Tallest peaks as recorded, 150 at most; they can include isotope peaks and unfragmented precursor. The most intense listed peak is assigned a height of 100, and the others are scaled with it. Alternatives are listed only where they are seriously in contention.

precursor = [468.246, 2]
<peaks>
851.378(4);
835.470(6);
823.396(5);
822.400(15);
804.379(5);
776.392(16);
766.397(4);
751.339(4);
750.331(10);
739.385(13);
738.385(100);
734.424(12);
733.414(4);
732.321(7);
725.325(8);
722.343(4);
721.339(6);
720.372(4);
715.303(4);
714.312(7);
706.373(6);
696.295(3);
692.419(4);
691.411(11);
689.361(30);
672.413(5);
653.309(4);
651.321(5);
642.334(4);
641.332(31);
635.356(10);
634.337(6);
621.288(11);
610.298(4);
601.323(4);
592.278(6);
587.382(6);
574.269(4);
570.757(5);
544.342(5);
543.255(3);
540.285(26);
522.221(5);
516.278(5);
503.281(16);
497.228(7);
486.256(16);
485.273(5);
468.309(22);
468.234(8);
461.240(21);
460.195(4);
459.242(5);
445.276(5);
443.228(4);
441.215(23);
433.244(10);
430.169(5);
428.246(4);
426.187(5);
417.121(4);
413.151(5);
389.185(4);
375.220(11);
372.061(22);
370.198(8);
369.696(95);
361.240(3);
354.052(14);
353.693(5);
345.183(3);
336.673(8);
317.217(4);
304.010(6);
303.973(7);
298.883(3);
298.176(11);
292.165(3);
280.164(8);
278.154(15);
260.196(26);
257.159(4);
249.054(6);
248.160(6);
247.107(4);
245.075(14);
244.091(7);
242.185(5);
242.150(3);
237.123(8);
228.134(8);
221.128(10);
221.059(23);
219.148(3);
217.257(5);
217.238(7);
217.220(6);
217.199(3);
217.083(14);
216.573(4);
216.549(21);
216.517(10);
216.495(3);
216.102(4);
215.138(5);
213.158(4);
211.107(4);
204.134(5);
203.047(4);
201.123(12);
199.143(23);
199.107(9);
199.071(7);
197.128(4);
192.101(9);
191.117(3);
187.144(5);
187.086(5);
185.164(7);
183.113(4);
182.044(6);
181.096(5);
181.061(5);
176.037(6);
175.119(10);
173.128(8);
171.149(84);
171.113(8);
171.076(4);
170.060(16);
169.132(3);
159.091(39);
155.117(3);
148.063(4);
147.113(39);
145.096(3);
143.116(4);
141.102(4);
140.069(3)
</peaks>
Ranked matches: {"DEFVQIGK": 0.90}
Modified residues: none
Molecular formula: C42H66N10O14
Calculated mass: 934.4760 Da
Protein: Nucleoporin 210 (NUP210, F1MPW7)
Species: Bos taurus
Observed mass: 934.477 Da
Stretches of unproven order: D1-E2
Assignments: 147.113 = y1, 204.134 = y2, 217.083 = a2, 245.075 = b2, 317.217 = y3, 428.246 = y4-17, 445.276 = y4, 459.242 = precursor-18^2, 544.342 = y5, 691.411 = y6, 692.419 = y6 M+1
Likely also present: VVPTVYMK (2+, m/z 468.76): 199.143 = b2, 278.154 = y2, 441.215 = y3, 540.285 = y4, 641.332 = y5, 738.385 = y6

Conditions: The biological material was derived from Bos taurus. Sample details: material: testes parenchyma. The peptides result from digestion with trypsin. For these measurements the instrument was Q Exactive and fragmentation was done by HCD.